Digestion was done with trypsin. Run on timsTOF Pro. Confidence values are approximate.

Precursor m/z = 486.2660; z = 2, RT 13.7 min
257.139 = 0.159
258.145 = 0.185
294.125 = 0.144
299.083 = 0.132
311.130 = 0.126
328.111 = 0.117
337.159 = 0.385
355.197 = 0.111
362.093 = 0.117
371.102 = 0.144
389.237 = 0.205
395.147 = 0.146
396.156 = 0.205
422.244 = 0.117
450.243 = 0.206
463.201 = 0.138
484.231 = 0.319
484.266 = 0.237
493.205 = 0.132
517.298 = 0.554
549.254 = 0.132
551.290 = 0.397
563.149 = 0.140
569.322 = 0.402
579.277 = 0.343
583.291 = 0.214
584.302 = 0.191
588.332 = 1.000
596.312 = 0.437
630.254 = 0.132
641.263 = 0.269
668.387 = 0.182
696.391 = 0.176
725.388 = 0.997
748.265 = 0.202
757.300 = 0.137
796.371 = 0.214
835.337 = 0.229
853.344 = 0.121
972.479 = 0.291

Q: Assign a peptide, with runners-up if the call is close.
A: VFHAGALEK
Conf.: 99%
Could also be: none close

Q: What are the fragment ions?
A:
258.145: y2-18
337.159: int. HAGA
389.237: y3
517.298: y5
583.291: b6
588.332: y6
668.387: a7
696.391: b7
725.388: y7

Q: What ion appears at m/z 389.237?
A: Assignment for m/z 389.237: y3, i.e. the last 3 residues (LEK), charge 1+.